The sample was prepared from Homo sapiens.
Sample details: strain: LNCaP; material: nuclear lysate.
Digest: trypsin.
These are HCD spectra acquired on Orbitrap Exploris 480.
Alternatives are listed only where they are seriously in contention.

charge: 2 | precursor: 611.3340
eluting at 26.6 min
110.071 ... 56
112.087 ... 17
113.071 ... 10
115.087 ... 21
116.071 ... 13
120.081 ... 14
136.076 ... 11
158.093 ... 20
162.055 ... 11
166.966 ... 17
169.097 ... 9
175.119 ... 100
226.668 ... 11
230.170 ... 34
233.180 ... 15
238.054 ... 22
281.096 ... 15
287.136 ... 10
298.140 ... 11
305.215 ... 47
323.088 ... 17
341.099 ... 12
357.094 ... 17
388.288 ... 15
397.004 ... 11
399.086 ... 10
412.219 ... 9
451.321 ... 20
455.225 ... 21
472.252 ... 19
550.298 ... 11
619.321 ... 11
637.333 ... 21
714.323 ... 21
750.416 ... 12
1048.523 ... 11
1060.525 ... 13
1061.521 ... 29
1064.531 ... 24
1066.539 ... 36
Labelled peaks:
175.119	y1
472.252	y4
550.298	b2
637.333	b3
750.416	b4
158.093	y1-NH3
287.136	y2-NH3
455.225	y4-NH3
619.321	b3-H2O
298.140	int PAE
412.219	int NSLP
112.087	Imm-R-NH3
305.215	whole tag
Best hit: (+304.21)-MNSLPAER
Assignment confidence: 0.99
Mods: a TMTpro tag on the N-terminus
Matched intensity: 38%
Bond coverage: 4 of 7
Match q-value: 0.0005
Order taken from the database: M1-N2, P5-E7